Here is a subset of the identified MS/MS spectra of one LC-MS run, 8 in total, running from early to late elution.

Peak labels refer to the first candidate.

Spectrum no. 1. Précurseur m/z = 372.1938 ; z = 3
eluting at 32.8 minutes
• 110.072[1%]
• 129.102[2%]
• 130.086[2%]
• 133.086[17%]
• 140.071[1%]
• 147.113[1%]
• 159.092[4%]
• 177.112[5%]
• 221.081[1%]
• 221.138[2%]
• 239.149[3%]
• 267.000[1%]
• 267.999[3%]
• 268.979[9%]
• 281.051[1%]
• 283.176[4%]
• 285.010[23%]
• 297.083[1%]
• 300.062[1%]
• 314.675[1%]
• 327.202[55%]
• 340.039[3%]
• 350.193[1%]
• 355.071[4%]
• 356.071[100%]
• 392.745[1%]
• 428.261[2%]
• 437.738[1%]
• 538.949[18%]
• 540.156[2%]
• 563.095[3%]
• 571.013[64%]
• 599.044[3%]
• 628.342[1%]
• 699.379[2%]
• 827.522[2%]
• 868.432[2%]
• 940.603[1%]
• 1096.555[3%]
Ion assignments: immonium H = 110.072 | y1-H2O = 129.102 | y1-NH3 = 130.086 | y1 = 147.113 | immonium W = 159.092 | y6²⁺ = 314.675 | y7²⁺ = 350.193 | y6 = 628.342 | y7 = 699.379 | y8-NH3 = 868.432
Possible peptides:
  QTWAGSHSLK	0.90
Modified residues: none; Molecular formula: C49H75N15O15; Backbone bonds with an ion: 3 of 9; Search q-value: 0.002; Precursor neutral mass: 1113.560 Da

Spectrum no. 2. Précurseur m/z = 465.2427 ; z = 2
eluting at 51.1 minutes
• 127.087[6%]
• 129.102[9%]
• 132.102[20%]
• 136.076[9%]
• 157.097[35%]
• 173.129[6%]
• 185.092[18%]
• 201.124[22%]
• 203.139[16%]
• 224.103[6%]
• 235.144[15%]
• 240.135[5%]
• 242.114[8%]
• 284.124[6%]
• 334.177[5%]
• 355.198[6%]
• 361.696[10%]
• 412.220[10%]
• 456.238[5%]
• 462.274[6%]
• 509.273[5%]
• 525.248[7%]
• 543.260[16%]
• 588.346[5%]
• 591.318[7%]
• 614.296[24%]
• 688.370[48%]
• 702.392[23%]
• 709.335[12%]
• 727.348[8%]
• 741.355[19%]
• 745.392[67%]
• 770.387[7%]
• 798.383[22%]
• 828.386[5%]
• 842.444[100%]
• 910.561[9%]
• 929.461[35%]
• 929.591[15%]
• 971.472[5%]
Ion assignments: y1 = 132.102 | a2 = 157.097 | b2 = 185.092 | y2 = 203.139 | b3-H2O = 224.103 | b3 = 242.114 | internal GPE = 284.124 | y3 = 334.177 | internal PEK = 355.198 | internal GPEK = 412.220 | parent-H2O²⁺ = 456.238 | y4 = 462.274 | internal PGPEK = 509.273 | y5 = 591.318 | y6 = 688.370 | b7-H2O = 709.335 | b7 = 727.348 | y7 = 745.392 | a8 = 770.387 | b8 = 798.383 | y8 = 842.444
Possible peptides:
  SPGPEKMAL	0.99
Modified residues: none; Molecular formula: C40H68N10O13S; Backbone bonds with an ion: 8 of 8; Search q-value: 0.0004; Precursor neutral mass: 928.471 Da

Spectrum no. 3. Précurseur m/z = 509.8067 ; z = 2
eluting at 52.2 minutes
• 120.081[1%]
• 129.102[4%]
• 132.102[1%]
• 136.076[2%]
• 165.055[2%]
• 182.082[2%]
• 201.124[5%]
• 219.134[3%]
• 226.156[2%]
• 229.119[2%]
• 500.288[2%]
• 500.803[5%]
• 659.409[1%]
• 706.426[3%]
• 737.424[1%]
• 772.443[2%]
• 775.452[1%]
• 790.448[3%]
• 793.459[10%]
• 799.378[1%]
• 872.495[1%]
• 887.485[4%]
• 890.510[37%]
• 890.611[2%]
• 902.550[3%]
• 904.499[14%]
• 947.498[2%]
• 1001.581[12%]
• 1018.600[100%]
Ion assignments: immonium F = 120.081 | y1 = 132.102 | b2 = 226.156 | parent-H2O²⁺ = 500.803 | y6 = 706.426 | y7-H2O = 775.452 | y7 = 793.459 | y8-H2O = 872.495 | y8 = 890.510 | parent = 1018.600
Possible peptides:
  KPSFARTVL	0.99
Modified residues: none; Molecular formula: C47H79N13O12; Backbone bonds with an ion: 4 of 8; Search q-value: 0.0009; Precursor neutral mass: 1017.599 Da

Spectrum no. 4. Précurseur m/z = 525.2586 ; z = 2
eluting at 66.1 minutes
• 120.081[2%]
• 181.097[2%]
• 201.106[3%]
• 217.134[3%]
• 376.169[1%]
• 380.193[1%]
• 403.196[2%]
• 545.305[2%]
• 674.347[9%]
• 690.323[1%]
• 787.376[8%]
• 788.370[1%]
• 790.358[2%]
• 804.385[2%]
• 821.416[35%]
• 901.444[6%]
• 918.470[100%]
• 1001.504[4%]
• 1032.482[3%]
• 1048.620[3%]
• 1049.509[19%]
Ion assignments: immonium F = 120.081 | a2 = 201.106 | b3 = 376.169 | y4 = 545.305 | y5 = 674.347 | internal PFEREQ = 787.376 | b6 = 790.358 | y6-NH3 = 804.385 | y6 = 821.416 | y7-NH3 = 901.444 | y7 = 918.470 | parent = 1049.509
Possible peptides:
  MPFEREQL	0.99
Modified residues: none; Molecular formula: C46H72N12O14S; Backbone bonds with an ion: 5 of 7; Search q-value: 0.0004; Precursor neutral mass: 1048.503 Da

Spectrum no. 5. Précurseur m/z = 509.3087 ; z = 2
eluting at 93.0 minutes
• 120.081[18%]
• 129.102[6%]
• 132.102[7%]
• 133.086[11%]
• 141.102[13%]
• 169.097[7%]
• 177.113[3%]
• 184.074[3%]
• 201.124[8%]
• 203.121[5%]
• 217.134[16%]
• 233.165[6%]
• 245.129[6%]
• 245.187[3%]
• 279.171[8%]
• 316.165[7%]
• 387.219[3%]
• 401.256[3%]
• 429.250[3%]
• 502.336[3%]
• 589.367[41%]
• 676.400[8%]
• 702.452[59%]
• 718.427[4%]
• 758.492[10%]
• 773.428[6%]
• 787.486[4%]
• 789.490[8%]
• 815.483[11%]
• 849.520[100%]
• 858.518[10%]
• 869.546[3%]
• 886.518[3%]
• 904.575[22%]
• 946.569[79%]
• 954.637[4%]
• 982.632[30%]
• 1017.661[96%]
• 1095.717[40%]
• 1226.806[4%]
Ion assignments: immonium F = 120.081 | y1 = 132.102 | a2 = 141.102 | b2 = 169.097 | internal LS = 201.124 | internal PF-CO = 217.134 | internal PF = 245.129 | y2 = 245.187 | b3 = 316.165 | b7²⁺ = 387.219 | a4 = 401.256 | b4 = 429.250 | y4 = 502.336 | y5 = 589.367 | y6 = 702.452 | b7 = 773.428 | y7 = 849.520 | a8 = 858.518 | b8 = 886.518 | y8 = 946.569
Possible peptides:
  APFLSRTLL	0.99
Modified residues: none; Molecular formula: C48H80N12O12; Backbone bonds with an ion: 7 of 8; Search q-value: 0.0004; Precursor neutral mass: 1016.603 Da

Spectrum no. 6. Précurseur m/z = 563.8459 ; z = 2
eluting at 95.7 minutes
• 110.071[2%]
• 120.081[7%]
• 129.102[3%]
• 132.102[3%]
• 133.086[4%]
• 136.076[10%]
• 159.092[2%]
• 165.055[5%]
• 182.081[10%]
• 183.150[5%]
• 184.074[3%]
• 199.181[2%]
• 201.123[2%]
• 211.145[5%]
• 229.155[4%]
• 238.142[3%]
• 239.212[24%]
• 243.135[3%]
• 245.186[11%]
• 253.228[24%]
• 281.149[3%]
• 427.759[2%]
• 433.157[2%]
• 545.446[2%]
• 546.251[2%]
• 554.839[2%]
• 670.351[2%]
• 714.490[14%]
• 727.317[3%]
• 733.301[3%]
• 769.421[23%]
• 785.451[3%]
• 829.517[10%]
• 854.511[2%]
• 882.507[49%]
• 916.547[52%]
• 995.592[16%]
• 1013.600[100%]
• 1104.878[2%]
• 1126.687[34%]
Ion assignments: y1 = 132.102 | a2 = 183.150 | b2 = 211.145 | y2 = 245.186 | parent-H2O²⁺ = 554.839 | b6 = 670.351 | y6 = 714.490 | y7 = 829.517 | a8 = 854.511 | b8 = 882.507 | y8 = 916.547 | b9 = 995.592 | y9 = 1013.600 | parent = 1126.687
Possible peptides:
  LPSDTRLVLL	0.98
Modified residues: none; Molecular formula: C51H91N13O15; Backbone bonds with an ion: 7 of 9; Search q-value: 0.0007; Precursor neutral mass: 1125.677 Da

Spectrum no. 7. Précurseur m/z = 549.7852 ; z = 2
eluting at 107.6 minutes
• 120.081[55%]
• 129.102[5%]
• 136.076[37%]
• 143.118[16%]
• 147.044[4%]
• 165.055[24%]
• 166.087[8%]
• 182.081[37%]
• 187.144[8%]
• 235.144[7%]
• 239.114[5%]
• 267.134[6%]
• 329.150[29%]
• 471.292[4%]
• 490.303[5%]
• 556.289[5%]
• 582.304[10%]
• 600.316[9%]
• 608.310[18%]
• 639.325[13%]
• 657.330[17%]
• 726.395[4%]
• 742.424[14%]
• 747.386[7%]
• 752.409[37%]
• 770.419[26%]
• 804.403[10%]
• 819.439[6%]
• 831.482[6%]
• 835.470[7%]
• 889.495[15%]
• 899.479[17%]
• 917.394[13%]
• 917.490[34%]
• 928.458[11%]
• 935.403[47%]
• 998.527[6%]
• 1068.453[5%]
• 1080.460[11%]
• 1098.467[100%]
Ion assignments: immonium F = 120.081 | immonium Y = 136.076 | a2 = 143.118 | y1 = 182.081 | internal TH = 239.114 | y2 = 329.150 | b5 = 556.289 | b6-H2O = 639.325 | b6 = 657.330 | a7 = 742.424 | b7-H2O = 752.409 | b7 = 770.419 | a8 = 889.495 | b8-H2O = 899.479 | b8 = 917.490 | y7 = 928.458
Possible peptides:
  GLFTHTIFY	0.99
Modified residues: none; Molecular formula: C55H75N11O13; Backbone bonds with an ion: 5 of 8; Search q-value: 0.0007; Precursor neutral mass: 1097.556 Da
Further peaks fit a co-eluting peptide: VYKVPPFTF, charge 2, m/z 549.31; its peaks: y1 = 166.087 | y2 = 267.134 | b4 = 490.303 | y5 = 608.310 | b7 = 831.482 | y7 = 835.470

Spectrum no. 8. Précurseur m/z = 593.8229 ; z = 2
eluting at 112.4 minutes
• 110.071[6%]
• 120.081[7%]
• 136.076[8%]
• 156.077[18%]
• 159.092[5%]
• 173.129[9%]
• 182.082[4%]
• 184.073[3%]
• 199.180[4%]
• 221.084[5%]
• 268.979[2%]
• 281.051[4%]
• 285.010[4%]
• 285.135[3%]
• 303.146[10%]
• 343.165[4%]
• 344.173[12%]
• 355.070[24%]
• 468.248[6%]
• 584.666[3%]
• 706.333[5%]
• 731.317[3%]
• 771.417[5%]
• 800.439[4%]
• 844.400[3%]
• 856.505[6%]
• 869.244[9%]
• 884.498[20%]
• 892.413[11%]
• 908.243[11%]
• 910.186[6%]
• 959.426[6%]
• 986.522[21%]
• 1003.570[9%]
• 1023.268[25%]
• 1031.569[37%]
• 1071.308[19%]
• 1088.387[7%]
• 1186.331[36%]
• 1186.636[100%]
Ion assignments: immonium H = 110.071 | immonium F = 120.081 | y1 = 156.077 | immonium W = 159.092 | a2 = 173.129 | y2-H2O = 285.135 | y2 = 303.146 | b6 = 771.417 | y6 = 800.439 | a7 = 856.505 | b7 = 884.498 | y7 = 986.522 | a8 = 1003.570 | b8 = 1031.569 | parent = 1186.636
Possible peptides:
  SLWDRLIFH	0.99
Modified residues: none; Molecular formula: C57H83N15O13; Backbone bonds with an ion: 5 of 8; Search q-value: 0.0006; Precursor neutral mass: 1185.631 Da

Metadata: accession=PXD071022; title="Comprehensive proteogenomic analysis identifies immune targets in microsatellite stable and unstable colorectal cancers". The sample was sourced from Homo sapiens. Sample conditions: material: primary tumor tissue (colon); clinical group: colorectal adenocarcinoma; extract: HLA class I peptides (W6/32 immunoprecipitation). The peptides under study were measured in the absence of a protease digestion step. The instrument in this experiment was Orbitrap Ascend.